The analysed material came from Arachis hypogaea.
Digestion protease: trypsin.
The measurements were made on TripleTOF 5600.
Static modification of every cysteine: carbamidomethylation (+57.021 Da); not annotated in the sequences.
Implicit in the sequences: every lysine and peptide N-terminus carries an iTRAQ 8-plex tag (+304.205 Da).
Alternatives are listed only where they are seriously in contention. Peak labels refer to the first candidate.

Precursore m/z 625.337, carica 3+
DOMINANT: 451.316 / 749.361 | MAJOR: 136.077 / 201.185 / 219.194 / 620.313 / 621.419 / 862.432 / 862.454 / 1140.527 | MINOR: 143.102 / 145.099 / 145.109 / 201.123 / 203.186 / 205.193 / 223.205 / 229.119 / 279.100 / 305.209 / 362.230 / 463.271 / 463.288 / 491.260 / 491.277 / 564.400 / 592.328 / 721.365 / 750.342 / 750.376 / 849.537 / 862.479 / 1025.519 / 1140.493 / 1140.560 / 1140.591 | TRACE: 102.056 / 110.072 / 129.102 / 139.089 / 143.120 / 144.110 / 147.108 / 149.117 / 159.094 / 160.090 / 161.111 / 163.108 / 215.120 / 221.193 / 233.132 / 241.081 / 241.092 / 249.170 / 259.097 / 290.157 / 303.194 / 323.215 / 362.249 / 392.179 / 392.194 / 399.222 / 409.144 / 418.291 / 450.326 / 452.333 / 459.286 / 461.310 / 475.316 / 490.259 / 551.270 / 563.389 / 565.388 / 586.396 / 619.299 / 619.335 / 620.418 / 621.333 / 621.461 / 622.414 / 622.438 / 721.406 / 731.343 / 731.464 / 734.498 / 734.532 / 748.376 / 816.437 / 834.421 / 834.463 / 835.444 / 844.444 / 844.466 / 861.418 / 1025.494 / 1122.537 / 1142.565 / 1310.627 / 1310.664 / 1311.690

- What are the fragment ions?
  m/z 451.316: y1
m/z 564.400: y2
m/z 621.419: y3
m/z 734.498: y4
m/z 849.537: y5
m/z 362.230: b1
m/z 491.277: b2
m/z 620.313: b3
m/z 749.361: b4
m/z 862.454: b5
m/z 1025.519: b6
m/z 1140.527: b7
m/z 1310.627: b9
m/z 731.343: b4-H2O
m/z 844.444: b5-H2O
m/z 1122.537: b7-H2O
m/z 463.288: a2
m/z 592.328: a3
m/z 721.365: a4
m/z 619.335: precursor-H2O^3+
m/z 201.123: internal DL-CO
m/z 229.119: internal DL
m/z 392.179: internal LYD
m/z 399.222: internal DLGL
m/z 102.056: Imm-E
m/z 136.077: Imm-Y
m/z 305.209: intact tag

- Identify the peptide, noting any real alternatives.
  GEEELYDLGLK [confident]